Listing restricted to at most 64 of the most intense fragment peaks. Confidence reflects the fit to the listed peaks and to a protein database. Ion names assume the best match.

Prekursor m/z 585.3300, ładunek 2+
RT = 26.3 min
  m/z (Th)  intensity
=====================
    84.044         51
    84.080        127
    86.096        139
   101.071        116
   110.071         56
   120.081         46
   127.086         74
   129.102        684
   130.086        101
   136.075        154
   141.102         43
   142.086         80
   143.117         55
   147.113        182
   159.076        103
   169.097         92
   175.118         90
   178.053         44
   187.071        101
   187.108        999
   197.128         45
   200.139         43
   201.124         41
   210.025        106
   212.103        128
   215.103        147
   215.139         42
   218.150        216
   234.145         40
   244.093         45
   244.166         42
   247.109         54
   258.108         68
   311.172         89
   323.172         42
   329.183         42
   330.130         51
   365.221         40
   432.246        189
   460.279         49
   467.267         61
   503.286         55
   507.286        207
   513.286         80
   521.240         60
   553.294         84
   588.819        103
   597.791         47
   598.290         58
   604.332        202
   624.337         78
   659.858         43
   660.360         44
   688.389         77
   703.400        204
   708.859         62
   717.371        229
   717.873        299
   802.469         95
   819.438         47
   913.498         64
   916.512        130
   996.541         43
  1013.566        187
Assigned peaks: 147.113 -> y1 +K; 234.145 -> y2 +S; 432.246 -> y4 +PT; 503.286 -> y5 +A; 604.332 -> y6 +T; 703.400 -> y7 +V; 802.469 -> y8 +V; 916.512 -> y9 +N; 1013.566 -> y10 +P; 507.286 -> y10++; 467.267 -> b4; 130.086 -> y1-NH3; 996.541 -> y10-NH3; 129.102 -> a1; 311.172 -> PNV internal; 84.080 -> imm K-NH3
Matches:
#1 [Carbamidomethyl]-VPNVVTAPTSK, probability 90%
PTMs: carbamidomethylation on the N-terminus | Error: +0.2 ppm | Cleavages seen: 9 of 10 | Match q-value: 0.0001 | Protein: MICAL-like protein 2 (Micall2, Q3TN34) | Location: 458-468 | Taxon: Mus musculus | Neutral mass: 1168.645 Da

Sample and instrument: Source species: Mus musculus. Recorded for this sample: material: keratinocytes; genotype: Cre-inducible TurboID-MAP3K1 transgenic. The enzyme used for digestion was trypsin. Peptides were fragmented with HCD and the spectra were recorded on Orbitrap Eclipse.